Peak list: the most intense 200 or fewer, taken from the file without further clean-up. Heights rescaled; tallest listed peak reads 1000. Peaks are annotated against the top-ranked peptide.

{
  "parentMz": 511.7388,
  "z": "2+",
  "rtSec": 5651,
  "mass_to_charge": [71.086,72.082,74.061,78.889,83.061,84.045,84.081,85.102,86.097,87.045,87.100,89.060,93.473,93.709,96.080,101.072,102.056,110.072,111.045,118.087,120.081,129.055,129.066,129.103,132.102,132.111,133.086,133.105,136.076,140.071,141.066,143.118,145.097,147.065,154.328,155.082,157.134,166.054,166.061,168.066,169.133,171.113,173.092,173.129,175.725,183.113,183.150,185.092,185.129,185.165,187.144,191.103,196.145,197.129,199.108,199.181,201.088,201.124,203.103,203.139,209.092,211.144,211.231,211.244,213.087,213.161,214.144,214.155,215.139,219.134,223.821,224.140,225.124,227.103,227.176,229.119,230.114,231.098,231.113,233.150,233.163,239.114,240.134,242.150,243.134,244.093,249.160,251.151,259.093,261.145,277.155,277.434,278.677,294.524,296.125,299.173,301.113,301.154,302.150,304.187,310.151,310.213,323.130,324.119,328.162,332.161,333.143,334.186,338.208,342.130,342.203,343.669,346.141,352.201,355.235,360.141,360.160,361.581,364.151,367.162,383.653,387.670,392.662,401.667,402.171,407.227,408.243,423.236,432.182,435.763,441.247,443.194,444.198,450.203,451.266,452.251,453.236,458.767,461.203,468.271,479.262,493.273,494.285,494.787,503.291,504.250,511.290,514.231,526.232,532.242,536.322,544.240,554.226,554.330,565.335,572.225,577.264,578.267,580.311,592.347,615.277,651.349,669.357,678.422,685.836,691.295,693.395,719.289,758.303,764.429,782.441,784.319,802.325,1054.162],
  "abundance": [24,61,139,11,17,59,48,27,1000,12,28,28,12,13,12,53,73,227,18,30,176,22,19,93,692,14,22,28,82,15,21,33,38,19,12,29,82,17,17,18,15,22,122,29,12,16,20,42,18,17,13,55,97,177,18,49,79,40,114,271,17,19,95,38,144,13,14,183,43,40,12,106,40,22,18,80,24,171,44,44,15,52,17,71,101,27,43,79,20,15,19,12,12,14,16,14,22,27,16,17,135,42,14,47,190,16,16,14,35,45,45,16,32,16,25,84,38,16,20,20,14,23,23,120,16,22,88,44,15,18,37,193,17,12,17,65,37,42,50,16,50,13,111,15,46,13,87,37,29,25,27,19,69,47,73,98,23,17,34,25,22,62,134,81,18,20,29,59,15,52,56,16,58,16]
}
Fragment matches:
  74.06 a1
  84.05 E-H2O immonium
  86.10 L/I immonium
  87.10 L/I immonium isotope
  102.06 E immonium
  120.08 F immonium
  132.10 y1
  133.11 y1 isotope
  185.13 y2-H2O
  203.10 a2
  203.14 y2
  213.09 b2-H2O
  231.10 b2
  304.19 y3
  342.13 b3-H2O
  346.14 internal DFT-H2O
  360.14 b3
  364.15 internal DFT
  461.20 internal PDFT
  532.24 internal PDFTA
  572.23 b5
  691.30 a6
  719.29 b6
  802.33 b7-H2O
Putative IDs:
* TEEPDFTAL | 0.99
Modifications: none
Molecular formula: C45H67N9O18
Calculated monoisotopic mass: 1021.4604 Da
Precursor error: +2.6 ppm
Bond coverage: 6 of 8
Source protein: Retinoblastoma-associated protein (RB1, P06400)
Location: 52-60
Taxon: Homo sapiens

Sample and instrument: organism=Homo sapiens. Digestion: none; peptides measured without protease treatment. Acquisition details: instrument Q Exactive HF, fragmentation HCD.